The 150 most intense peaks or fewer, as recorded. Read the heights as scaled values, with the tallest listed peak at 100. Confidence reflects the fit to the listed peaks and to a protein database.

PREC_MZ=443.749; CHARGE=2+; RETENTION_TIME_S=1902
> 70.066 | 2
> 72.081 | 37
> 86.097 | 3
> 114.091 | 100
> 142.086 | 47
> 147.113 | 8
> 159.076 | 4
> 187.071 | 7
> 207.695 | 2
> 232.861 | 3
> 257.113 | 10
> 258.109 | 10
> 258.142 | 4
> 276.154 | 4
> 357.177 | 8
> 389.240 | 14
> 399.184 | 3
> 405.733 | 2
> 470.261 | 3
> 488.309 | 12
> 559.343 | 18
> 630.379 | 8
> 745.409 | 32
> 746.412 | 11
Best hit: (ac)-VDAAVLEK, probability 0.99
PTMs: acetylation on the N-terminus
Elemental formula: C39H67N9O14
Explained intensity: 96%
Bond coverage: 7 of 7
Protein match: arginine kinase (NEZAVI_LOCUS9930, A0A9P0HFA5)
Neutral mass: 885.483 Da
Annotation: Imm-V (72.08) | Imm-L/I (86.10) | a1+ (114.09) | b1+ (142.09) | y1+ (147.11) | int(DA-CO) (159.08) | int(DA) (187.07) | b2+ (257.11) | int(DAA) (258.11) | y2-H2O+ (258.14) | y2+ (276.15) | int(DAAV) (357.18) | y3+ (389.24) | b4+ (399.18) | y4+ (488.31) | y5+ (559.34) | y6+ (630.38) | y7+ (745.41) | y7+ isotope (746.41)

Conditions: Source species: Nezara viridula. The sample: material: salivary glands; sex and stage: mature female; extract: soluble protein extract, trypsin digest. enzyme=trypsin. The experiment used Q Exactive Plus as its mass spectrometer.